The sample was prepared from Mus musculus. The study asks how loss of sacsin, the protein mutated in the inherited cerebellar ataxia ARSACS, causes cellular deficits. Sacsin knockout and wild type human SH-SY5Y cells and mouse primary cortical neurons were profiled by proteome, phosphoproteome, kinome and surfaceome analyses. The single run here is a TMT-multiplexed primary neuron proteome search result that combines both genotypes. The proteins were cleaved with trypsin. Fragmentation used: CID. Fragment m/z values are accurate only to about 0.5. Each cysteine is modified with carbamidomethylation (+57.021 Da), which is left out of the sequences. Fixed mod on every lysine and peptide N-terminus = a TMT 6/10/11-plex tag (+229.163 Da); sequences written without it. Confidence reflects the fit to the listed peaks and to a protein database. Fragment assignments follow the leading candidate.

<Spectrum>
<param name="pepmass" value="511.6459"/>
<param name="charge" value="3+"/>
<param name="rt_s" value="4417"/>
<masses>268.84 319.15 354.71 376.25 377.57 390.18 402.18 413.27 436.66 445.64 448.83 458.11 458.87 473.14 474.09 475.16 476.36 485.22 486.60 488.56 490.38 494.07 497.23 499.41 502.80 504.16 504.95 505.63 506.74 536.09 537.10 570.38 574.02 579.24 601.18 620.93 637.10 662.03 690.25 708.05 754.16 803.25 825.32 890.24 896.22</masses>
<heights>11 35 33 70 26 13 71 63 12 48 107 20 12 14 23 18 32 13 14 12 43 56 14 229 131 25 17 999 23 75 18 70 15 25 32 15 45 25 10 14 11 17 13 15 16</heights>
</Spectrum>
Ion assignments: 319.15 y3^2, 354.71 y4^2, 376.25 y1, 377.57 b5^2, 413.27 b6^2, 448.83 b7^2, 490.38 b8-H2O^2, 499.41 b8^2, 505.63 parent-H2O^3, 536.09 y2, 537.10 y2 M+1, 570.38 b9-H2O^2, 579.24 b9^2, 637.10 y3
ID: LGQLLAATCK
Confidence: almost certain
Could also be: nothing close
Formula: C62[13C]8H123N15[15N]2O18S
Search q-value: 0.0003
Source protein: Integrator complex subunit 8 (Ints8, Q80V86)
Protein positions: 693-702
Neutral mass: 1531.916 Da